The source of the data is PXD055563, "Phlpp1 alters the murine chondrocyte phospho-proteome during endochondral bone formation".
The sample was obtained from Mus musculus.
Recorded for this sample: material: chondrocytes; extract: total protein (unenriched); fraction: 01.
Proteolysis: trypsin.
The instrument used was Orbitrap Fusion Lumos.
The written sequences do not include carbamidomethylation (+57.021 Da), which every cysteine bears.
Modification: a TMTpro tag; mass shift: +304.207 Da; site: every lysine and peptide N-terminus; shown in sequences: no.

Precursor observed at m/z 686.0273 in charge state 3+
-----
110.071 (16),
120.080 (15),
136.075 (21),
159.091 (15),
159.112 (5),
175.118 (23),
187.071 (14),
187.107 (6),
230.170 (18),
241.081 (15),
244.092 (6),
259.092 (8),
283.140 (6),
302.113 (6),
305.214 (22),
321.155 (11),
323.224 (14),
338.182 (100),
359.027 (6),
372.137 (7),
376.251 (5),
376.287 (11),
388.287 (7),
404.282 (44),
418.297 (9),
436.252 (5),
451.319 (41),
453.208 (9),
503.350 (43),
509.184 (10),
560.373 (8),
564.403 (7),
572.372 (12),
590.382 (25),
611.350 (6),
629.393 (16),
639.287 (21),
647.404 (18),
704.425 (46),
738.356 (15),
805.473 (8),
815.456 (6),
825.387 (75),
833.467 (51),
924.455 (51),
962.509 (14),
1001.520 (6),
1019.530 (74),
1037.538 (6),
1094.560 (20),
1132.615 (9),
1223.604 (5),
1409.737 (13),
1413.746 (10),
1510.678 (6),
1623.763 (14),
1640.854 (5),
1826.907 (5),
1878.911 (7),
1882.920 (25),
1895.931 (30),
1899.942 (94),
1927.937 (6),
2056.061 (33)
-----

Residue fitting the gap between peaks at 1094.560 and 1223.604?
The residue mass of glutamate (E) is 129.043, which matches the gap of 129.044.

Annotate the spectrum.
175.118 -> y1 | 338.182 -> y2 | 453.208 -> y3 | 639.287 -> y4 | 738.356 -> y5 | 825.387 -> y6 | 924.455 -> y7 | 1037.538 -> y8 | 1094.560 -> y9 | 1223.604 -> y10 | 404.282 -> b1 | 503.350 -> b2 | 590.382 -> b3 | 647.404 -> b4 | 704.425 -> b5 | 833.467 -> b6 | 962.509 -> b7 | 1019.530 -> b8 | 1132.615 -> b9 | 321.155 -> y2-NH3 | 572.372 -> b3-H2O | 629.393 -> b4-H2O | 815.456 -> b6-H2O | 1001.520 -> b8-H2O | 376.287 -> a1 | 805.473 -> a6 | 2056.061 -> precursor | 159.112 -> internal VS-CO | 187.071 -> internal GE | 187.107 -> internal VS | 241.081 -> internal EE-H2O | 244.092 -> internal GGE | 259.092 -> internal EE | 302.113 -> internal WD | 136.075 -> immonium Y | 159.091 -> immonium W | 305.214 -> whole tag

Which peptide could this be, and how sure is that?
VVSGGEEGLVSVWDYR
Certainty: 99%

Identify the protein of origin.
F-box/WD repeat-containing protein 8 (Fbxw8, Q8BIA4), residues 488 to 503.

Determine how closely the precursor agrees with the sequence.
The calculated value is m/z 686.0272, and the resulting error is +0.2 ppm.